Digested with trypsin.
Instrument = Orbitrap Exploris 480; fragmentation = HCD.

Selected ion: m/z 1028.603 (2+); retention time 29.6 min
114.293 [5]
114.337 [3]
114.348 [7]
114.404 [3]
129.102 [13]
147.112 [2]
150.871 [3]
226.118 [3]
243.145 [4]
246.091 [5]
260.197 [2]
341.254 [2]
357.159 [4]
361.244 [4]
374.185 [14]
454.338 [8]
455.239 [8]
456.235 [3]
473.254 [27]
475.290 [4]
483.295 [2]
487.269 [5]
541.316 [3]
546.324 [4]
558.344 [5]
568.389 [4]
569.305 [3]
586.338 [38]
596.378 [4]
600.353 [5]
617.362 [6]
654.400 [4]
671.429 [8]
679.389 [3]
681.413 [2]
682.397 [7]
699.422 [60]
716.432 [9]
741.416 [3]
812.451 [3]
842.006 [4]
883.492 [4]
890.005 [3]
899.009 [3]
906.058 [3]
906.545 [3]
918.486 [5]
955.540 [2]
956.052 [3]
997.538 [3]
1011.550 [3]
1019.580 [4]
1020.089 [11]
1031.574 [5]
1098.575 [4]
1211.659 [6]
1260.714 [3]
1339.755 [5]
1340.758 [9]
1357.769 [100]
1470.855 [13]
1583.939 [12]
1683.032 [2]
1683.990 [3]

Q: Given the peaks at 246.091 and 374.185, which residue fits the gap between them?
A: The interval measures 128.094 and matches lysine (K), residue mass 128.095.

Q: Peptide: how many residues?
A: Its length is 19 residues.

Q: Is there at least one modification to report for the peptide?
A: No modifications to list.

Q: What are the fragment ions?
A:
y(1)-H2O+ 129.10
y(1)+ 147.11
internal-NK 243.15
b(2)+ 246.09
y(2)+ 260.20
internal-KVL 341.25
b(3)-NH3+ 357.16
y(3)+ 361.24
b(3)+ 374.19
internal-KVLI 454.34
b(4)-H2O+ 455.24
b(4)+ 473.25
y(4)+ 475.29
y(5)+ 546.32
a(5)+ 558.34
b(5)-NH3+ 569.31
b(5)+ 586.34
y(6)+ 617.36
a(6)+ 671.43
y(13)++ 679.39
b(6)-H2O+ 681.41
b(6)-NH3+ 682.40
b(6)+ 699.42
y(7)+ 716.43
y(16)++ 842.01
b(17)++ 899.01
y(17)++ 906.06
y(9)+ 918.49
b(18)++ 955.54
prec-H2O++ 1019.58
prec-NH3++ 1020.09
y(10)+ 1031.57
y(12)+ 1260.71
y(13)-H2O+ 1339.76
b(12)+ 1340.76
y(13)+ 1357.77
y(14)+ 1470.86
y(15)+ 1583.94

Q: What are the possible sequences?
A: MNKVLIPTKLSDVAANTLK
Conf.: 90%